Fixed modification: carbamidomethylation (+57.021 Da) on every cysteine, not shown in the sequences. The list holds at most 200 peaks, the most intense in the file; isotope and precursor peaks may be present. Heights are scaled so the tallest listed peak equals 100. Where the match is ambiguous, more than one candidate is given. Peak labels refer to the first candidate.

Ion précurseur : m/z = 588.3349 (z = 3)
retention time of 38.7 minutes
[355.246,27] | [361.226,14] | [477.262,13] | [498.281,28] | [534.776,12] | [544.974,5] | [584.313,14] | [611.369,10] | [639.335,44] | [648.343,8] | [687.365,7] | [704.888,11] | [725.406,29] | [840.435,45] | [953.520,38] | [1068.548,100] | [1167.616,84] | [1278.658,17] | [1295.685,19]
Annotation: y9 (1068.548), y10 (1167.616), y7 (840.435), y11-H2O²⁺ (639.335), y8 (953.520), y6 (725.406), y4 (498.281), y11 (1295.685), y11-NH3 (1278.658), y3 (361.226), y10²⁺ (584.313), y8²⁺ (477.262), y9²⁺ (534.776), y12²⁺ (704.888), y5 (611.369), y11²⁺ (648.343)
Proposed sequence: LQLLQVDIDNLHVSR (0.99)
Modifications: none; Elemental formula: C77H131N23O24; Theoretical neutral mass: 1761.9737 Da; Mass error: +5.2 ppm; Backbone bonds with an ion: 10 of 14; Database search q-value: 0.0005

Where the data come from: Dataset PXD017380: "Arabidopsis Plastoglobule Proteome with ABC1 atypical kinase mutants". Organism: Arabidopsis thaliana. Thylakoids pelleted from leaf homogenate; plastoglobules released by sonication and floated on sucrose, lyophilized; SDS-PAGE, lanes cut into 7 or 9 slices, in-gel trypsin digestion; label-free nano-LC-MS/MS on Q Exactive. The sample: strain: Col-0; time: 2.5 weeks growth; medium: soil, 16 hour photoperiod. Enzymatic digestion was performed using trypsin. Instrument of acquisition: Q Exactive.